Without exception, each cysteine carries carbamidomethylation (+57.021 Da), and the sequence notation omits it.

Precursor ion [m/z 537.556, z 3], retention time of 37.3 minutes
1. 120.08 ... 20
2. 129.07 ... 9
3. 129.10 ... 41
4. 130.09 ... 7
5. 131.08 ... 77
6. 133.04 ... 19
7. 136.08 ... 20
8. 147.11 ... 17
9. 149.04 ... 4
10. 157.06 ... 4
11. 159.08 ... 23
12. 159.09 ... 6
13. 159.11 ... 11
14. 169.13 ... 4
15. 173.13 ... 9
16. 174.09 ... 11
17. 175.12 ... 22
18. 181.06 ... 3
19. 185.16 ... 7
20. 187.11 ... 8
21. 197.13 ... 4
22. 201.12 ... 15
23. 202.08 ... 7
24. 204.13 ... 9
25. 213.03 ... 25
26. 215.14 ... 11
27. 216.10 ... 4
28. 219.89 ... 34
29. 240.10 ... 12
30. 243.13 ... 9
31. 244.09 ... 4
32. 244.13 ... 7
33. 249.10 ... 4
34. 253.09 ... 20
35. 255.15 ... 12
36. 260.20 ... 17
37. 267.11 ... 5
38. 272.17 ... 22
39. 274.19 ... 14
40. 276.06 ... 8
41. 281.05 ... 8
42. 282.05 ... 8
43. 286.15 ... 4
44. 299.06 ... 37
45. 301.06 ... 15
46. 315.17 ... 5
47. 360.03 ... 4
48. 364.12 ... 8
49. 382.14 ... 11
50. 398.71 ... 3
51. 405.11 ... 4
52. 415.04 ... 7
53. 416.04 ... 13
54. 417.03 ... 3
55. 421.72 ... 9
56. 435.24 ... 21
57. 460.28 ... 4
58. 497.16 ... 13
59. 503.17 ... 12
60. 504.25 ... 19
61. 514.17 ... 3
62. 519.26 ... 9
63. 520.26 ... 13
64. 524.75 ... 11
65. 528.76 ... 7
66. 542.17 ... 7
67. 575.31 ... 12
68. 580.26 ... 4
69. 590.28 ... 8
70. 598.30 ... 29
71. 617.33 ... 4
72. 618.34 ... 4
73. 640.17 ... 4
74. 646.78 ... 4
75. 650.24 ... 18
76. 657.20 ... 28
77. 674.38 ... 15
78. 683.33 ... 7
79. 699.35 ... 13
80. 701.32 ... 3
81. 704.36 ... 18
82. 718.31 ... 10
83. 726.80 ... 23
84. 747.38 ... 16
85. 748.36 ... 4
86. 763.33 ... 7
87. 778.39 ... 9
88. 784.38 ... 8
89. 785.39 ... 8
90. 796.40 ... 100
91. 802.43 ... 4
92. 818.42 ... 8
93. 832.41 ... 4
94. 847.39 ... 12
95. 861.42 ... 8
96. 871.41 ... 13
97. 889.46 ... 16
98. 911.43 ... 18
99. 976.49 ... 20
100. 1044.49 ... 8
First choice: SACDEHDPTYYPR [almost certain]
Formula: C68H95N19O25S; Explained intensity: 36%; Source protein: Oxygen-dependent coproporphyrinogen-III oxidase (Coprox, Q9V3D2); Protein's organism: Drosophila melanogaster; Observed mass: 1609.646 Da
Matched peaks:
- 175.12: y1
- 272.17: y2
- 435.24: y3
- 598.30: y4
- 699.35: y5
- 796.40: y6
- 398.71: y6²⁺
- 911.43: y7
- 524.75: y8²⁺
- 646.78: y10²⁺
- 726.80: y11²⁺
- 159.08: b2
- 255.15: y2-NH3
- 778.39: y6-H2O
- 580.26: y9-H2O²⁺
- 131.08: a2
- 364.12: int DEH-H2O
- 382.14: int DEH
- 405.11: int CDE
- 542.17: int CDEH
- 133.04: C(cam) immonium
- 136.08: Y immonium

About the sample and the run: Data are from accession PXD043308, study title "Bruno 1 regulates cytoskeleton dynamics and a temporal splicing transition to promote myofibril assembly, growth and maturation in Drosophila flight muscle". Organism: Drosophila melanogaster. The study examines how the CELF family RNA-binding protein Bruno 1 (Bru1) controls myofibril assembly, growth and maturation and a developmental splicing transition in Drosophila indirect flight muscle. Whole-proteome label-free mass spectrometry compared control (w1118) and bru1 mutant (bru1M2) flight muscle at 72 h after puparium formation and in 1-day adults, with 4 biological replicates per genotype, alongside mRNA-Seq. Sample conditions: material: flight muscle. Peptides were produced with trypsin as the protease. Data were collected with HCD fragmentation on Q Exactive HF.